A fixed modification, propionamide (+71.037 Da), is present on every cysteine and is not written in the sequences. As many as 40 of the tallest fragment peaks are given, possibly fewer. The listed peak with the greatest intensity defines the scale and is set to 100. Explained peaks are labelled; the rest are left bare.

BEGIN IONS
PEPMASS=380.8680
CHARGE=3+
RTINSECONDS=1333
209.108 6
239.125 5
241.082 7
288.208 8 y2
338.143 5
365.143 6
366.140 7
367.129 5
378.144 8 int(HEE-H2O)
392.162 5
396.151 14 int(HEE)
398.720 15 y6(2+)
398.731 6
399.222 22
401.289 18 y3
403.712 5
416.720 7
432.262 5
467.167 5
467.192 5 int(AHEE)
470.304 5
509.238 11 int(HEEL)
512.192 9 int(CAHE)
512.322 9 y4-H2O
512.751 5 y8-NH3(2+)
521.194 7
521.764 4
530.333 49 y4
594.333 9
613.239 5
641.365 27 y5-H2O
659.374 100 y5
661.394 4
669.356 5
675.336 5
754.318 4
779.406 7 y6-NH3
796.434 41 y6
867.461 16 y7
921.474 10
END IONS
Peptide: VCAHEELLR
Confidence in the match: secure, 99%
PTMs: only the fixed ones
Calculated mass: 1139.5757 Da
Bond coverage: 6 of 8
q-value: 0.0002
Protein's organism: Homo sapiens
Specificity: one end was not made by the enzyme
Order taken from the database: V1-C2, L8-R9

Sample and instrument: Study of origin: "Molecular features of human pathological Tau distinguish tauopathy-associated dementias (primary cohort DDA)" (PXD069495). The sample was taken from Homo sapiens. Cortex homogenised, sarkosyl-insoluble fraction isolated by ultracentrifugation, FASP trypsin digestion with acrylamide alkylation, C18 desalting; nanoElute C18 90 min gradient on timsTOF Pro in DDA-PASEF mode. Proteolysis: trypsin. Instrument: timsTOF Pro.